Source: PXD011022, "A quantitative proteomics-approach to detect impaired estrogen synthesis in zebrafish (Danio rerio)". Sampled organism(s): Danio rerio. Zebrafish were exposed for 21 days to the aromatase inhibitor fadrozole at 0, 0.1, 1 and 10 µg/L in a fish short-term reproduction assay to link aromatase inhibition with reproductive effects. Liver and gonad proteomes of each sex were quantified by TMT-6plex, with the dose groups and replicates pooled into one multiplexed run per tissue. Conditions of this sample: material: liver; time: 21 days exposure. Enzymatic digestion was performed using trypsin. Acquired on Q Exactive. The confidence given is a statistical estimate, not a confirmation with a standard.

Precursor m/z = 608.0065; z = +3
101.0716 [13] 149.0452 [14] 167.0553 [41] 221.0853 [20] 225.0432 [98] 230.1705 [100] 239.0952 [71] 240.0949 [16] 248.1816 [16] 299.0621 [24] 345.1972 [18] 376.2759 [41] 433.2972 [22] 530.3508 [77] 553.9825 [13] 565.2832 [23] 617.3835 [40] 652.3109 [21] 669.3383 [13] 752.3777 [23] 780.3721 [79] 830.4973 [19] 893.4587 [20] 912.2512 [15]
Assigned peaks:
ion	m/z
y1	376.2759
y2	433.2972
y3	530.3508
y4	617.3835
y7	830.4973
b1	345.1972
b3	565.2832
b4	652.3109
b5	780.3721
b6	893.4587
a5	752.3777
immonium Q	101.0716
tag ion	230.1705
Plausible peptides:
  [TMT6plex]-DYGSQLVGGVSPGK[TMT6plex] (confidence 0.99)
Mods: a TMT 6/10/11-plex tag on the N-terminus and a TMT 6/10/11-plex tag on K14; Elemental formula: C75[13C]8H134N18[15N]2O25; Calculated monoisotopic mass: 1821.0038 Da; Share of listed intensity explained: 59%; Bond coverage: 10 of 13; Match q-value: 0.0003; Species: Danio rerio; Observed mass: 1820.998 Da